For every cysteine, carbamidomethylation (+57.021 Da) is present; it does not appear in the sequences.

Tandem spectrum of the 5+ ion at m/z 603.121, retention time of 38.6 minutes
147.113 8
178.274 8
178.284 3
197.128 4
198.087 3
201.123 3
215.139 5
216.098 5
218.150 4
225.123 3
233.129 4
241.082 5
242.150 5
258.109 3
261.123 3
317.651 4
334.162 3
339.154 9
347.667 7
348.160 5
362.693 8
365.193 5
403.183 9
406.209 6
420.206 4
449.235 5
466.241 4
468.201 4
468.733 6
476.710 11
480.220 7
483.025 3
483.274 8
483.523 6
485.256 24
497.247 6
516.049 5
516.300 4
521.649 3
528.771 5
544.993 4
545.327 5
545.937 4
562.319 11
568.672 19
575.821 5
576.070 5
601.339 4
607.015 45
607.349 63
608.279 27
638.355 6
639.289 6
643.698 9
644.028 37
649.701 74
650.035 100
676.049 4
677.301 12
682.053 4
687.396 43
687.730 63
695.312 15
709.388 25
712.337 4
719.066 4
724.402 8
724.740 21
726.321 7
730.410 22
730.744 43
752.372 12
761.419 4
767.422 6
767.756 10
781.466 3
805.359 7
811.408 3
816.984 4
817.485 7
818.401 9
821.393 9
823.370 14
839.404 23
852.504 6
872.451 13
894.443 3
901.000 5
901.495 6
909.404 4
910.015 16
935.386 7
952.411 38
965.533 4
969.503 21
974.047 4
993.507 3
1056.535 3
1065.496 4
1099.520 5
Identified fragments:
147.113 → y1
201.123 → y2-17
218.150 → y2
258.109 → DAA internal
339.154 → b6-18(2+)
348.160 → b6(2+)
365.193 → b3
403.183 → b7-18(2+)
468.201 → b8-17(2+)
476.710 → b8(2+)
480.220 → b4
544.993 → y14(3+)
545.327 → y14(3+)+i
568.672 → y15(3+)
607.015 → y16(3+)
607.349 → y16(3+)+i
608.279 → b5
649.701 → y17(3+)
650.035 → y17(3+)+i
677.301 → b6-18
687.396 → y18(3+)
687.730 → y18(3+)+i
695.312 → b6
730.410 → y19(3+)
730.744 → y19(3+)+i
781.466 → y13(2+)
805.359 → b7-18
816.984 → y14(2+)
823.370 → b7
852.504 → y15(2+)
910.015 → y16(2+)
935.386 → b8-17
952.411 → b8
965.533 → y17-17(2+)
974.047 → y17(2+)
1065.496 → b9
Suggested sequence: (+43.01)-ALHDQSQELQDAAGHRQLLLRELQAK
ID confidence: leaning

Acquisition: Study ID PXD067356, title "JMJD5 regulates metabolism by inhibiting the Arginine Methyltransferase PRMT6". Species listed for the study: Homo sapiens and Mus musculus. Experimental condition: genotype: JMJD5 wild type. The proteins underwent trypsin digestion. Instrument: Orbitrap Fusion Lumos (fragmentation by HCD).